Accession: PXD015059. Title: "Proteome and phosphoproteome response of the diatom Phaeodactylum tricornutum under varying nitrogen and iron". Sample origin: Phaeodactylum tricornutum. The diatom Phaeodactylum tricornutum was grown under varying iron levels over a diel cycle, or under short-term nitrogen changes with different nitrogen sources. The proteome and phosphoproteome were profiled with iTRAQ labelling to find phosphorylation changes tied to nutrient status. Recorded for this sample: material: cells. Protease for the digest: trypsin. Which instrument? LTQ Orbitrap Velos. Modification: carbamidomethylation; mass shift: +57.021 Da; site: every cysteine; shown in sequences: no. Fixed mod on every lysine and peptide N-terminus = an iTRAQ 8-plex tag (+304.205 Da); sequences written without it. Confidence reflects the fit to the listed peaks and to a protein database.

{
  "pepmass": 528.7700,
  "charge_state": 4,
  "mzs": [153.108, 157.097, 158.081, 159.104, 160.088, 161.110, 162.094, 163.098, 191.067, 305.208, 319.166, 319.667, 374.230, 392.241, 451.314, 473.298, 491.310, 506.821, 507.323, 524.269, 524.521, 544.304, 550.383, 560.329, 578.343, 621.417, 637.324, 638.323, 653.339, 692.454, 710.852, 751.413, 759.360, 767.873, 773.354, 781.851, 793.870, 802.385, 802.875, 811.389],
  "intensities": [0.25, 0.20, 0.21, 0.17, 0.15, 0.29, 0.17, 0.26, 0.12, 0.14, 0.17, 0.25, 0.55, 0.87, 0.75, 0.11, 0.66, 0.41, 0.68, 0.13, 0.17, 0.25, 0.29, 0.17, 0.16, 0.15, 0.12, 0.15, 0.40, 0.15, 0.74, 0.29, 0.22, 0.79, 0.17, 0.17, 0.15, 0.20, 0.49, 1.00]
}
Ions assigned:
451.314 y1 +K
550.383 y2 +V
621.417 y3 +A
692.454 y4 +A
544.304 y7(2+) +EEH
653.339 y8(2+) +W(diox)
710.852 y9(2+) +D
767.873 y10(2+) +N
811.389 y11(2+) +S
392.241 b1 +S
491.310 b2 +V
578.343 b3 +S
781.851 b11(2+)
759.360 y10-NH3(2+)
802.385 y11-H2O(2+)
802.875 y11-NH3(2+)
473.298 b2-H2O
560.329 b3-H2O
524.269 precursor-H2O(4+)
524.521 precursor-NH3(4+)
Best candidate: SVSNDW(diox)EEHAAVK
Posterior probability: 90%
PTMs: dioxidation on W6; Mass error: -11.1 ppm; Observed mass: 2111.051 Da